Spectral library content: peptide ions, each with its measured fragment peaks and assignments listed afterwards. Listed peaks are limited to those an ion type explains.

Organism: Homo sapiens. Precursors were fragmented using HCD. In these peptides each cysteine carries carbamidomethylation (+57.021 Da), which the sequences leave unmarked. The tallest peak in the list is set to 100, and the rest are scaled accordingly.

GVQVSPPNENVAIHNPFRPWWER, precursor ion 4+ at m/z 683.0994
101.072	18	imm(Q)
110.072	4	imm(H)
120.081	3	imm(F)
129.103	20	a2
157.097	30	b2
175.119	8	y1
185.093	8	internal-SP
200.140	8	internal-VQ-CO
212.103	3	internal-PN
228.135	5	internal-VQ
285.156	32	b3
297.156	2	internal-QVS-H2O
315.167	3	internal-QVS
341.146	3	internal-PNE
384.224	4	b4
438.198	1	internal-PPNE
471.256	3	b5
475.571	2	y10 3+
587.300	3	y8 2+
587.804	4	y8 2+ iso1
644.327	6	y9 2+
704.338	1	y10-NH3 2+
712.853	12	y10 2+
721.362	18	y17 3+
753.712	100	y18 3+
769.394	6	y11 2+
769.897	7	y11 2+ iso1
773.372	5	y5
782.723	2	y19 3+
804.913	26	y12 2+
854.446	10	y13 2+
911.469	15	y14 2+
967.477	4	y15-NH3 2+
975.990	11	y15 2+
1024.494	4	y16-NH3 2+
1033.011	14	y16 2+
1073.026	6	y17-NH3 2+
1081.539	60	y17 2+
1130.065	5	y18 2+
1156.571	4	y8-NH3
Conf.: 99%

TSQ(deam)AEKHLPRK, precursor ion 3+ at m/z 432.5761
110.072	31	imm(H)
129.103	34	y1-H2O
130.087	8	y1-NH3
147.113	10	y1
161.093	69	a2
171.077	9	b2-H2O
189.087	52	b2
300.122	7	b3-H2O
325.711	19	y5 2+
400.269	100	y3
489.795	63	y8 2+
513.356	47	y4
545.316	52	y9-H2O 2+
545.811	25	y9-NH3 2+
554.316	88	y9 2+
588.825	12	y10-H2O 2+
597.835	96	y10 2+
650.412	58	y5
Conf.: 99%